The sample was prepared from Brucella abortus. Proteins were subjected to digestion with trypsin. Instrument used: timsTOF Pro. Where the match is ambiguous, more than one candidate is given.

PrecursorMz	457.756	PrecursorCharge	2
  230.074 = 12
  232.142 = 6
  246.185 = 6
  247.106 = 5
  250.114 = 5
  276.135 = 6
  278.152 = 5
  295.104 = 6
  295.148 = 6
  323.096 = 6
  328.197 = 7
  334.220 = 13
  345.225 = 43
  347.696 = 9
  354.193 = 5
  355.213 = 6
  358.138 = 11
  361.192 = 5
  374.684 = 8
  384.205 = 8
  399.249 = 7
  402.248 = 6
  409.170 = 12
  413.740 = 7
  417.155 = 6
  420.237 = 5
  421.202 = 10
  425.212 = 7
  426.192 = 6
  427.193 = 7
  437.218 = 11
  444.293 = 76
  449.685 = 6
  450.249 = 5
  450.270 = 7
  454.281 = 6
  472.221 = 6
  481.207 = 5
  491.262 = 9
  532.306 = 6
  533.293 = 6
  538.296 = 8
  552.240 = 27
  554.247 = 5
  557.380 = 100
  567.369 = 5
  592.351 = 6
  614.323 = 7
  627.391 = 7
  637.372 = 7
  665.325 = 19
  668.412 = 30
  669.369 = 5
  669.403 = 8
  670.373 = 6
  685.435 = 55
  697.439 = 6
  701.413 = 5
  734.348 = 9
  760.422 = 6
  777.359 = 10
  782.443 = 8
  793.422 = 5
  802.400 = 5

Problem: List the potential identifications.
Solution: DNQLVLGR - confident

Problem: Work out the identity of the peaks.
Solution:
230.074 b2
232.142 y2
328.197 y3-NH3
345.225 y3
358.138 b3
444.293 y4
557.380 y5
668.412 y6-NH3
685.435 y6
782.443 y7-NH3

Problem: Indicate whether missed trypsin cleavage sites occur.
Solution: None.

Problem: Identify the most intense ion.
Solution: m/z 557.380 is assigned as y5, that is, the last 5 residues (LVLGR), charge 1+.

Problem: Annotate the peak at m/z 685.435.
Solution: It is y6 at m/z 685.435: the last 6 residues (QLVLGR), charge 1+.

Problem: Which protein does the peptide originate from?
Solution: Transcriptional regulator, Crp/Fnr family (BruAb1_0671, Q57E88), residues 153 to 160.